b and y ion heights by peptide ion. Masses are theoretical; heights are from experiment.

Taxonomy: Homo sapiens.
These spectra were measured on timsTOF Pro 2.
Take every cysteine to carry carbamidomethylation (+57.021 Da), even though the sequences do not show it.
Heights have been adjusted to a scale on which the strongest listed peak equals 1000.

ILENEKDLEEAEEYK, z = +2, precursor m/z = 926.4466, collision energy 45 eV
568.261/1000 y_4
897.384/748 y_7
439.219/729 y_3
842.425/664 b_7
639.298/626 y_5
1253.590/477 y_10
1084.552/467 b_9
1125.495/365 y_9
1010.468/355 y_8
1382.632/336 y_11
1625.718/336 y_13
599.304/327 b_5

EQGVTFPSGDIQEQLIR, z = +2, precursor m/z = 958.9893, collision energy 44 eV
1255.664/1000 y_11
662.314/887 b_6
1071.579/749 y_9
658.388/656 y_5
414.198/584 b_4
258.108/569 b_2
846.399/518 b_8
315.130/513 b_3
288.203/477 y_2
1018.448/456 b_10
515.246/441 b_5
899.531/431 y_7
786.447/420 y_6
529.346/338 y_4
1402.733/292 y_12
401.287/282 y_3
1014.558/272 y_8
1158.611/256 y_10
759.367/246 b_7
1131.532/215 b_11
1259.590/210 b_12
1503.780/118 y_13

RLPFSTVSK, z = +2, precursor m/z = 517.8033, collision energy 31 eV
601.346/1000 b_5
702.393/927 b_6
333.213/771 y_3
801.462/708 b_7
765.414/635 y_7
668.361/542 y_6
888.494/490 b_8
367.245/427 b_3

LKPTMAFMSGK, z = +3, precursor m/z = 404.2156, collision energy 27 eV
291.166/1000 y_3
642.364/969 b_6
549.278/854 y_10(2+)
422.207/785 y_4
485.230/731 y_9(2+)
569.275/662 y_5
872.400/623 y_8
440.287/600 b_4
386.180/554 y_7(2+)
640.312/539 y_6
969.453/323 y_9
771.353/238 y_7
571.327/223 b_5

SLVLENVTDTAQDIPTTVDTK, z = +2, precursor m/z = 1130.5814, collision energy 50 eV
761.404/1000 y_7
755.430/422 b_7
201.123/177 b_2
300.192/165 b_3
664.351/153 y_6
462.256/146 y_4
1117.573/141 y_10
971.504/140 b_9
542.318/131 b_5
363.187/125 y_3
656.361/117 b_6
563.304/109 y_5
989.515/106 y_9
874.488/105 y_8
1604.801/101 y_15
413.276/96 b_4
856.477/96 b_8
1072.552/90 b_10
1188.611/86 y_11
1404.685/82 y_13
248.160/81 y_2
1505.733/81 y_14
1271.648/67 b_12
1289.658/54 y_12
1499.759/52 b_14
1386.675/32 b_13
1143.589/25 b_11

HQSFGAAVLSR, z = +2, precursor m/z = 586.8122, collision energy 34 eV
907.500/1000 y_9
673.399/519 y_7
500.225/431 b_4
266.125/402 b_2
545.341/372 y_5
628.284/322 b_6
911.473/322 b_9
616.378/318 y_6
557.247/314 b_5
1035.558/301 y_10
353.157/289 b_3
798.389/289 b_8
699.321/268 b_7
474.303/218 y_4
820.468/180 y_8

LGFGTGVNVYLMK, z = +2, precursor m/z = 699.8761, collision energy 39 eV
767.412/1000 y_6
866.480/593 y_7
278.153/574 y_2
845.452/544 b_9
1081.571/539 y_10
923.502/510 y_8
746.383/436 b_8
533.272/417 b_6
554.301/407 y_4
375.203/397 b_4
1285.661/328 y_12
1008.515/294 b_10
476.250/289 b_5
1121.599/270 b_11
1228.639/245 y_11
653.369/235 y_5
1252.639/216 b_12
391.237/211 y_3
632.340/186 b_7
1024.550/44 y_9

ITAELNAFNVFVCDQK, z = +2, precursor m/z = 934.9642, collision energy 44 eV
860.451/1000 b_8
796.366/847 y_6
415.219/714 b_4
550.229/621 y_4
1156.546/493 y_9
713.383/483 b_7
528.303/438 b_5
390.198/434 y_3
1009.477/428 y_8
1227.583/414 y_10
642.346/394 b_6
974.494/345 b_9
1341.626/271 y_11
1454.710/271 y_12
649.297/232 y_5
1073.563/227 b_10
895.434/177 y_7
1220.631/167 b_11

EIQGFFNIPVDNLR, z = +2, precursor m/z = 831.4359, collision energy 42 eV
713.394/1000 y_6
949.478/170 b_8
826.478/169 y_7
575.282/162 b_5
1087.589/155 y_9
371.193/149 b_3
940.521/132 y_8
836.394/116 b_7
616.341/114 y_5
517.273/106 y_4
1532.822/100 y_13
402.246/73 y_3
243.134/66 b_2
1234.658/60 y_10
1046.531/58 b_9
288.203/57 y_2
722.351/52 b_6
1419.738/51 y_12
428.214/46 b_4
1145.599/35 b_10
1291.679/20 y_11
1260.626/18 b_11

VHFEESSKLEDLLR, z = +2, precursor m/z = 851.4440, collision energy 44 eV
513.246/1000 b_4
1060.600/641 y_9
401.287/544 y_3
237.135/528 b_2
516.314/411 y_4
384.203/395 b_3
758.441/379 y_6
973.568/335 y_8
642.288/327 b_5
729.320/323 b_6
944.447/270 b_8
1057.531/266 b_9
886.536/238 y_7
1318.685/218 y_11
1465.753/214 y_12
645.357/210 y_5
1189.642/133 y_10
1186.574/93 b_10
1301.601/89 b_11
816.352/77 b_7

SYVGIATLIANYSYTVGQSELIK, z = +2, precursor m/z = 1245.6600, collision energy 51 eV
873.504/1000 y_8
1387.710/812 y_12
502.324/794 y_4
589.356/768 y_5
989.567/732 b_10
717.414/723 y_6
805.445/688 b_8
1137.615/679 y_10
520.277/634 b_5
774.436/589 y_7
407.193/571 b_4
974.552/509 y_9
692.361/491 b_7
918.529/420 b_9
1224.647/348 y_11
591.314/339 b_6
1572.790/312 y_14